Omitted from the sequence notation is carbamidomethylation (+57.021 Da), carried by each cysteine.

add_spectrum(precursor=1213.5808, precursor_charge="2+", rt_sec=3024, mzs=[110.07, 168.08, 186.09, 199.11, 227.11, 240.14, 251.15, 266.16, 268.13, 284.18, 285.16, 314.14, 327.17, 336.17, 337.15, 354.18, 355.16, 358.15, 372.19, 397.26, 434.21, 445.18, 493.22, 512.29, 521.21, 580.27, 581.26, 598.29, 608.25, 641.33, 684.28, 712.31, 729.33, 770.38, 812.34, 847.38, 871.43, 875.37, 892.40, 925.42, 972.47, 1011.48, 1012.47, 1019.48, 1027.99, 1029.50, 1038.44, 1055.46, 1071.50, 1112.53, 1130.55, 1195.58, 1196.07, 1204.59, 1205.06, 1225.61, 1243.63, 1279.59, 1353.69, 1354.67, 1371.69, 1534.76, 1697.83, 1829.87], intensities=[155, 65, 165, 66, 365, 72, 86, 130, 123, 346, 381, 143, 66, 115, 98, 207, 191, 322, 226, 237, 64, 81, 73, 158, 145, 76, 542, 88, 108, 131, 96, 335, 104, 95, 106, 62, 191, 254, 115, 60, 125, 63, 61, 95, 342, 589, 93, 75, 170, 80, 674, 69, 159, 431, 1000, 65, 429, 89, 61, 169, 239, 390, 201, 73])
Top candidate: QGVSPEMYYQLTGTTEEDLHK (confidence 99%)
Formula: C105H160N26O38S
Monoisotopic mass: 2425.1108 Da
Error: +15.0 ppm
Share of listed intensity explained: 87%
Backbone bonds with an ion: 17 of 20
From protein: Trigger factor (tig, A0A4R9CHU2)
Residues: 327-347
Organism: Carnobacterium divergens
Explained peaks: 1205.06 = parent-NH3²⁺ | 1130.55 = y10 | 1029.50 = y9 | 581.26 = b6-NH3 | 1243.63 = y11 | 1534.76 = y13 | 285.16 = b3 | 227.11 = int. PE | 284.18 = y2 | 1027.99 = y17²⁺ | 712.31 = b7-NH3 | 358.15 = int. PEM | 875.37 = b8-NH3 | 1371.69 = y12 | 397.26 = y3 | 372.19 = b4 | 354.18 = b4-H2O | 1697.83 = y14 | 355.16 = b4-NH3 | 871.43 = y7 | 1071.50 = y18²⁺ | 1354.67 = y12-NH3 | 186.09 = b2 | 512.29 = y4 | 110.07 = immonium H | 521.21 = int. PEMY | 314.14 = int. SPE | 641.33 = y5 | 266.16 = y2-H2O | 972.47 = y8 | 268.13 = b3-NH3 | 892.40 = b8 | 812.34 = int. PEMYYQ | 729.33 = b7 | 684.28 = int. PEMYY | 1019.48 = y17-NH3²⁺ | 770.38 = y6 | 1038.44 = b9-NH3 | 1279.59 = b11-NH3 | 598.29 = b6 | 251.15 = int. LH | 445.18 = int. SPEM | 1112.53 = y10-H2O | 1055.46 = b9 | 199.11 = int. PE-CO | 1225.61 = y11-H2O | 168.08 = b2-H2O | 1011.48 = y9-H2O | 1353.69 = y12-H2O | 1012.47 = y9-NH3

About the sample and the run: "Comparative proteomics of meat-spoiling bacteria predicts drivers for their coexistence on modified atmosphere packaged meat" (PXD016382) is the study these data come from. Sample conditions: material: bacterial cells; medium: meat simulation medium; time: exponential growth phase. The peptides come from proteins digested with trypsin. The mass spectrometer used was Q Exactive HF-X, with HCD as the fragmentation method.